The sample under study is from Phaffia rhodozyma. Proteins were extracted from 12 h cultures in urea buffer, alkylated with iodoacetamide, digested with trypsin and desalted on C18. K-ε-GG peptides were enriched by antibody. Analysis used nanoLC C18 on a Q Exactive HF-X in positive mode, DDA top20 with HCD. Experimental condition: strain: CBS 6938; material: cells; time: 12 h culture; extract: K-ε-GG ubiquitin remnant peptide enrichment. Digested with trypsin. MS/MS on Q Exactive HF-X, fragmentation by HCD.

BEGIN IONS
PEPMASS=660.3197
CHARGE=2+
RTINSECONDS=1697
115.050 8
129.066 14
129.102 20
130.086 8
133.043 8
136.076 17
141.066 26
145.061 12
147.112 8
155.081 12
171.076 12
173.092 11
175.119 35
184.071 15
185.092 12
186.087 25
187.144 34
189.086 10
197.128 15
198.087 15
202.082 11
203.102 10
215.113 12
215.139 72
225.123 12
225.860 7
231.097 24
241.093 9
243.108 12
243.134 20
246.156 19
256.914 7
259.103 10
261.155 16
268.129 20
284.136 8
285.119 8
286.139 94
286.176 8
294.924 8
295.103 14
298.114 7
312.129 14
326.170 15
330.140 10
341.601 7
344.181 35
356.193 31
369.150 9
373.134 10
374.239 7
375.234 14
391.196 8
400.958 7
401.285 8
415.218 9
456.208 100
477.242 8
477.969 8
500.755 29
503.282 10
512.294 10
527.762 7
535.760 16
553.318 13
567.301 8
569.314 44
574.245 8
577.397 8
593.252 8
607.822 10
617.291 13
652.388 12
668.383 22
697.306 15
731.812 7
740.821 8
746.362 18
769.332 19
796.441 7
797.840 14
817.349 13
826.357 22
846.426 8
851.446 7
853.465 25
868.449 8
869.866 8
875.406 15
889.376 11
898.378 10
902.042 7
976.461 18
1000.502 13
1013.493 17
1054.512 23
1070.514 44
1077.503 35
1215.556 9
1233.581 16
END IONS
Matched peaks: y1 +K = 147.11; y2 +N = 261.16; y3 +L = 374.24; y4 +E = 503.28; y6 +NE = 746.36; y7 +E = 875.41; y8 +T = 976.46; y9 +T = 1077.50; b2 +EI = 243.13; b3 +T = 344.18; b7 = 817.35; y1-H2O = 129.10; y1-NH3 = 130.09; b2-H2O = 225.12; b3-H2O = 326.17; a2 = 215.14
Call: EITTENEELNK [99%]
Mods: none; Calculated mass: 1318.6252 Da; Backbone bonds with an ion: 8 of 10; Source protein: Heat shock protein 90 (A0A0F7SUB3); Precursor neutral mass: 1318.625 Da; Order not fixed by the main ion series: E1-I2, N6-E7